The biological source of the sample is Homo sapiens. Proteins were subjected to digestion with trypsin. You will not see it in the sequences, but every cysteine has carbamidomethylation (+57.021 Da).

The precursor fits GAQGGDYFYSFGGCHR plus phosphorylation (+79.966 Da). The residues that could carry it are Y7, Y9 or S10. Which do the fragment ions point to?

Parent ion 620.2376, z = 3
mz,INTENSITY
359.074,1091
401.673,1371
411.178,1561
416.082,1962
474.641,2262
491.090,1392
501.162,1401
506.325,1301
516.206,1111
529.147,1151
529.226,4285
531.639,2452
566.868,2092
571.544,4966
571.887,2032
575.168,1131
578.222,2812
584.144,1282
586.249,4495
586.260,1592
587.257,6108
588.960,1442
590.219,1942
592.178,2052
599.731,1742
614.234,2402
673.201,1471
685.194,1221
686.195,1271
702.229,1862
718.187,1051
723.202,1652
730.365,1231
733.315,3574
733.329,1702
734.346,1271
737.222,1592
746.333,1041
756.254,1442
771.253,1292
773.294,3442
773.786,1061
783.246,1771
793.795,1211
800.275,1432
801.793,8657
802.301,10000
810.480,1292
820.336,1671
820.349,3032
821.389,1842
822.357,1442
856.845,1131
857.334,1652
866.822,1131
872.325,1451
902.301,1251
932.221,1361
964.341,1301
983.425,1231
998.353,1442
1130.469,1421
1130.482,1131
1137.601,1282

y8 at 983.425 and y9 at 1130.482 can be matched with the modification on Y7, but not with it on Y9. y7 at 820.349, y8 at 983.425 and y9 at 1130.482 will fit Y7 but will not fit S10. Y7 bears the modification, and the peptide is GAQGGDY[+79.9663]FYSFGGCHR.

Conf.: secure, 98%
Ion assignments: 401.673 y7-H2O++ | 416.082 internal GDY[+79.9663] | 529.226 y4 | 586.249 y5 | 614.234 prec-H2O+++ | 733.315 y6 | 773.294 y12++ | 801.793 y13++ | 802.301 y13++ isotope | 820.349 y7 | 983.425 y8 | 1130.482 y9